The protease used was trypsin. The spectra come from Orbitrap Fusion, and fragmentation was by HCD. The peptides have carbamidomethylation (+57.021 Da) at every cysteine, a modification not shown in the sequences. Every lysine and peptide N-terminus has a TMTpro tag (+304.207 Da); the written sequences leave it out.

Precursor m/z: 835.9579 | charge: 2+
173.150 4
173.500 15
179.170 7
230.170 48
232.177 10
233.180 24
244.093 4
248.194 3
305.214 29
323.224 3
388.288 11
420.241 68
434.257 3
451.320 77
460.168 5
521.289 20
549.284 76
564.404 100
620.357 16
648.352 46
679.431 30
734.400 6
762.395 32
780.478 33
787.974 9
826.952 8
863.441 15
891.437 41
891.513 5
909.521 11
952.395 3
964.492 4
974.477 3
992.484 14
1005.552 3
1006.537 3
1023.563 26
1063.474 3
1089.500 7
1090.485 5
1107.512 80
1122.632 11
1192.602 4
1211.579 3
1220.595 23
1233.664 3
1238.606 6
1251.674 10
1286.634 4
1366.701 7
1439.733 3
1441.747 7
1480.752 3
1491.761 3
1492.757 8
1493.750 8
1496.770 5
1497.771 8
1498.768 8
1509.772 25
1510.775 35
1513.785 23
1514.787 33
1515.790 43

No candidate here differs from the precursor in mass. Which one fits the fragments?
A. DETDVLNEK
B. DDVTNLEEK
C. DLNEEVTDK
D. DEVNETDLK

D, sequence DEVNETDLK. Tally of matched b and y ions: 6 for A, 4 for B, 4 for C and 16 for D.

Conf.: confident, 99%
Fragment matches: y2 = 564.404, b7 = 1107.512, y1 = 451.320, b2 = 549.284, b1 = 420.241, b3 = 648.352, b5 = 891.437, y4 = 780.478, b4 = 762.395, y3 = 679.431, cleaved tag = 305.214, y6 = 1023.563, b8 = 1220.595, a2 = 521.289, a3 = 620.357, a5 = 863.441, b6 = 992.484, y7 = 1122.632, y5 = 909.521, y8 = 1251.674, precursor-H2O++ = 826.952, b7-H2O = 1089.500, a4 = 734.400, b7-NH3 = 1090.485, y5-H2O = 891.513, int(NETD) = 460.168, a8 = 1192.602, int(NE) = 244.093, a6 = 964.492, y8-H2O = 1233.664, y6-NH3 = 1006.537, y6-H2O = 1005.552, b6-H2O = 974.477